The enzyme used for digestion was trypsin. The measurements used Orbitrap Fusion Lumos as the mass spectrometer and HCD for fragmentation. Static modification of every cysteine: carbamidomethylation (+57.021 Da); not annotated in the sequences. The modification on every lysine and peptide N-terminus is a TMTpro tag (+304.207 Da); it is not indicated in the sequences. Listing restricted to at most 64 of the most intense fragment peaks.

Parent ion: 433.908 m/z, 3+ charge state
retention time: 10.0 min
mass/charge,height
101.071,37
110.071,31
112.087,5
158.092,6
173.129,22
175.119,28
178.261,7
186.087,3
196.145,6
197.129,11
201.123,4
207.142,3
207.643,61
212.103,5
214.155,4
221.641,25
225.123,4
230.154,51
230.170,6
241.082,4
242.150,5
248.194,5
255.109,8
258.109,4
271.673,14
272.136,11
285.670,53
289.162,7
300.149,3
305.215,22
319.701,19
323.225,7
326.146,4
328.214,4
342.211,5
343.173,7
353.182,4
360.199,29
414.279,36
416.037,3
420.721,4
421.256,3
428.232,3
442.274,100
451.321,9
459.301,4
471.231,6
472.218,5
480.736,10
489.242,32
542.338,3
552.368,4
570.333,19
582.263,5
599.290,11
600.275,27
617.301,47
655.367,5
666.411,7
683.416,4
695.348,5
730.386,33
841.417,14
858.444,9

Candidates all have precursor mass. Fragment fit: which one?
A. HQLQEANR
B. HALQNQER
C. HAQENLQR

Pick A, HQLQEANR.

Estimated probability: 99%
Peak identities:
Imm-Q	101.07
Imm-H	110.07
Imm-R-NH3	112.09
y1-NH3	158.09
y1	175.12
int(AN)	186.09
int(QL-CO)	214.16
b1++	221.64
int(QL)	242.15
int(QE)	258.11
y2-NH3	272.14
b2++	285.67
y2	289.16
y5-H2O++	300.15
tag ion	305.22
b3++	342.21
y3-NH3	343.17
y3	360.20
a1	414.28
y7-H2O++	420.72
parent-NH3+++	428.23
b1	442.27
y4-H2O	471.23
y4-NH3	472.22
y4	489.24
a2	542.34
b2	570.33
y5-H2O	599.29
y5-NH3	600.28
y5	617.30
b3	683.42
y6	730.39
y7-NH3	841.42
y7	858.44